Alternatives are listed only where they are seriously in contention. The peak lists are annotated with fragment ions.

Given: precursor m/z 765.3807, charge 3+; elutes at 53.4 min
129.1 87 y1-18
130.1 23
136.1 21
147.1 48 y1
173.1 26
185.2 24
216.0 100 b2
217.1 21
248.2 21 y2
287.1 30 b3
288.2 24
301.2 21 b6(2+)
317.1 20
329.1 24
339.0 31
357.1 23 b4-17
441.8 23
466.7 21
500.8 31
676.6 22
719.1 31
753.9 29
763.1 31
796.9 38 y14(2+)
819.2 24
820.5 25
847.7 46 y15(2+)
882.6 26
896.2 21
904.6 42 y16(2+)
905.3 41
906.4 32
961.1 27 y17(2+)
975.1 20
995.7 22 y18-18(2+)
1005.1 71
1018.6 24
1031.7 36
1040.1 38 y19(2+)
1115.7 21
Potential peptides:
1. TNASLNTCQSQLQSVKDDLTK (confidence 0.99)
Modified residues: none
Formula: C93H160N28O37S
Share of listed intensity explained: 42%
Backbone bonds with an ion: 8 of 20
Precursor neutral mass: 2293.120 Da

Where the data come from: organism=Xenopus laevis. Sample conditions: material: egg extract; extract: biotinylated H3.3 N-terminal tail peptide pull-down, streptavidin beads. Proteins were cut into peptides with trypsin. Acquired on Orbitrap Fusion with HCD. Fragment tolerance: 0.5 m/z.